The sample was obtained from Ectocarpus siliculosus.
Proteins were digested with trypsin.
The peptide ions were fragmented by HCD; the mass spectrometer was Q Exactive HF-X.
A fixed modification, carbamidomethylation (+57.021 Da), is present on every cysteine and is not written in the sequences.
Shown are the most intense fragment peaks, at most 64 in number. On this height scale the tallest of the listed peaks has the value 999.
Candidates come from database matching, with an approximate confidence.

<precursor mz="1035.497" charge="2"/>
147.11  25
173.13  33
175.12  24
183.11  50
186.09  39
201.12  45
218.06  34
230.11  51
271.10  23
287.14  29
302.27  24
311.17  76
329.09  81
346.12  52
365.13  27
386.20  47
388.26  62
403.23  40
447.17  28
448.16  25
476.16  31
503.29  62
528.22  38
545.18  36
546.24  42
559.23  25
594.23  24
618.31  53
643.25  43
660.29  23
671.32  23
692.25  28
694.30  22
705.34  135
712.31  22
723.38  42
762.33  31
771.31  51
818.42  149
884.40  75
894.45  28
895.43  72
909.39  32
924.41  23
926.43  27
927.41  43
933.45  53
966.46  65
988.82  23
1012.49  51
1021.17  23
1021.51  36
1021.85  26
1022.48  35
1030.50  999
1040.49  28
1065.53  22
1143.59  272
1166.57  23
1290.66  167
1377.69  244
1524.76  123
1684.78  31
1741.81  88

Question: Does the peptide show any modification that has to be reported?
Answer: No modifications to list.

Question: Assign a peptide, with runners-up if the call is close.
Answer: VTQGCFSFLPDLSDDQIK (confidence 99%)

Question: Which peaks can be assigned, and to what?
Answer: [(147.11, "y1"), (173.13, "a2"), (183.11, "b2-H2O"), (186.09, "internal-QG"), (201.12, "b2"), (218.06, "internal-GC"), (230.11, "internal-TQ"), (287.14, "internal-TQG"), (311.17, "b3-H2O"), (346.12, "internal-QGC"), (365.13, "internal-GCF"), (386.20, "b4"), (388.26, "y3"), (447.17, "internal-TQGC"), (503.29, "y4"), (528.22, "b5-H2O"), (546.24, "b5"), (618.31, "y5"), (643.25, "internal-PDLSDD"), (705.34, "y6"), (762.33, "b7-H2O"), (818.42, "y7"), (909.39, "b8-H2O"), (926.43, "y16-H2O++"), (933.45, "y8"), (1012.49, "y9-H2O"), (1022.48, "b9-H2O"), (1030.50, "y9"), (1040.49, "b9"), (1143.59, "y10"), (1290.66, "y11"), (1377.69, "y12"), (1524.76, "y13"), (1684.78, "y14"), (1741.81, "y15")]

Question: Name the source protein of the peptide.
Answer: Ribulose bisphosphate carboxylase small subunit (rbcS, P24395), residues 3 to 20.